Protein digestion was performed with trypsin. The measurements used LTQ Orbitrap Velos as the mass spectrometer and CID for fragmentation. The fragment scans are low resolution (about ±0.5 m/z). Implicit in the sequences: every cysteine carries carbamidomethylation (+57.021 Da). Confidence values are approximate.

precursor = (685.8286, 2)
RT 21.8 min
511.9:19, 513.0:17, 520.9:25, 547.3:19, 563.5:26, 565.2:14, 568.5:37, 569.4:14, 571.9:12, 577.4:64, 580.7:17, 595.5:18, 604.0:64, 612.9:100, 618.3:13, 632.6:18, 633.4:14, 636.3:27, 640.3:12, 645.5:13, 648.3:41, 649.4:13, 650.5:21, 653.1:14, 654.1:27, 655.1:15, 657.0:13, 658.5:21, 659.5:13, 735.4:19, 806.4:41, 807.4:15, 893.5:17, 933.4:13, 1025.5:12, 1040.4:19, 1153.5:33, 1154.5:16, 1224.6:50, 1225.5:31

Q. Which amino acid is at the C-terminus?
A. Q, that is, glutamine.

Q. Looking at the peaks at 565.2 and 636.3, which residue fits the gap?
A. The spacing of 71.1 matches alanine (A), whose residue mass is 71.0.

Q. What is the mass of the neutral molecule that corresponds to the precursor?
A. It is 1369.643 Da, since (m/z − 1.00728) × 2 gives that value.

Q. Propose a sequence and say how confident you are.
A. AQAAHQQASM(ox)LAQ [highly likely]

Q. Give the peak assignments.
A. 565.2 -> y5; 636.3 -> y6 +A; 650.5 -> y12(2+); 735.4 -> b7; 806.4 -> b8 +A; 893.5 -> b9 +S; 1040.4 -> b10 +M(ox); 520.9 -> b10(2+); 1153.5 -> b11 +L; 1224.6 -> b12 +A; 612.9 -> b12(2+); 547.3 -> y5-H2O; 618.3 -> y6-H2O; 577.4 -> b11(2+) or y11-H2O(2+); 807.4 -> b8+i; 1225.5 -> b12+i

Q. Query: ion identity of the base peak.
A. m/z 612.9 is assigned as b12(2+), that is, the first 12 residues (AQAAHQQASMLA), charge 2+.